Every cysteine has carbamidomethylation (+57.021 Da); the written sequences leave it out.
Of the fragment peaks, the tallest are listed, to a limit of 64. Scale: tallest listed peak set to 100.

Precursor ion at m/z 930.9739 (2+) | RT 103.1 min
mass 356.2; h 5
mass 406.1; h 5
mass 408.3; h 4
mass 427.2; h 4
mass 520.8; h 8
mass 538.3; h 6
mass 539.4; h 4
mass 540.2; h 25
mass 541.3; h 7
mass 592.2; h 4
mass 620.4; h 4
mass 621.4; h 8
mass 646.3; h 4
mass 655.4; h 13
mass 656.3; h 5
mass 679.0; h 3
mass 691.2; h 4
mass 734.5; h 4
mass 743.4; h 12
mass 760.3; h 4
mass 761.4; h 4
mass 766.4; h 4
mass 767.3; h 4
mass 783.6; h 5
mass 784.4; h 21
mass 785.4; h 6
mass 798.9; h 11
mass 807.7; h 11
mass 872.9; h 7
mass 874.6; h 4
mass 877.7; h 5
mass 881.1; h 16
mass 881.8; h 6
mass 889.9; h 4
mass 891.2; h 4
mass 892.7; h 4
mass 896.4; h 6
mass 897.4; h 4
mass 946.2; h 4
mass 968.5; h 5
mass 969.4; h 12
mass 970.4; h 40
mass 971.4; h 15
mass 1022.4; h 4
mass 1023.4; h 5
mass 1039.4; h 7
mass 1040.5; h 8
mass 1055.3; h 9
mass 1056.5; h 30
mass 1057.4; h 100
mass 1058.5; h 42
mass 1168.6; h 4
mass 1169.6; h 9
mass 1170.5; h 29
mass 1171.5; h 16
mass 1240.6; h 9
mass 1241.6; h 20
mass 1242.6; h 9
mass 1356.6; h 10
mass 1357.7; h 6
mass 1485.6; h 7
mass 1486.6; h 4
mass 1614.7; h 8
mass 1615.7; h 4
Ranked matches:
1. VFEEDALSWEDK[+4.0251]LNR[+6.0201], probability 99%
Modifications: a SILAC label on K12 and a heavy SILAC label on R15
Calculated mass: 1859.9299 Da
Mass error: +1.8 ppm
Explained intensity: 70%
Neutral mass: 1859.933 Da
Order not shown by the fragments: V1-F2, L13-R15
Interpreted peaks:
m/z 1057.4: y8
m/z 1058.5: y8 iso1
m/z 970.4: y7
m/z 1170.5: y9
m/z 540.2: y4
m/z 784.4: y6
m/z 1241.6: y10
m/z 1171.5: y9 iso1
m/z 971.4: y7 iso1
m/z 655.4: y5
m/z 743.4: y12++
m/z 807.7: y13++
m/z 798.9: y13-H2O++
m/z 1356.6: y11
m/z 1242.6: y10 iso1
m/z 621.4: y10++
m/z 1614.7: y13
m/z 1040.5: y8-NH3
m/z 1485.6: y12
m/z 541.3: y4 iso1
m/z 1039.4: y8-H2O
m/z 785.4: y6 iso1
m/z 1357.7: y11 iso1
m/z 656.3: y5 iso1
m/z 1615.7: y13 iso1
m/z 891.2: b8
m/z 767.3: y6-NH3
m/z 766.4: y6-H2O
m/z 691.2: b6
m/z 592.2: a5
m/z 408.3: y3
m/z 1486.6: y12 iso1
m/z 679.0: y11++

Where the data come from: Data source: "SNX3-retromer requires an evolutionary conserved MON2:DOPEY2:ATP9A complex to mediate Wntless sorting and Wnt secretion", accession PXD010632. The biological material was derived from Homo sapiens. SILAC-labelled (light/medium/heavy) RPE-1 cells lysed in NP40 buffer; GFP nanotrap immunoisolation; pooled beads eluted in LDS buffer; SDS-PAGE separation; LC-MS/MS on LTQ Orbitrap Velos. Recorded for this sample: strain: RPE-1; material: cell lysate; extract: GFP nanotrap immunoprecipitation; silac channels: GFP (light), GFP-SNX3 (medium), GFP-SNX12 (heavy). Enzyme: trypsin. Acquisition: CID on LTQ Orbitrap Velos. Expect fragment mass errors of up to 0.5 m/z.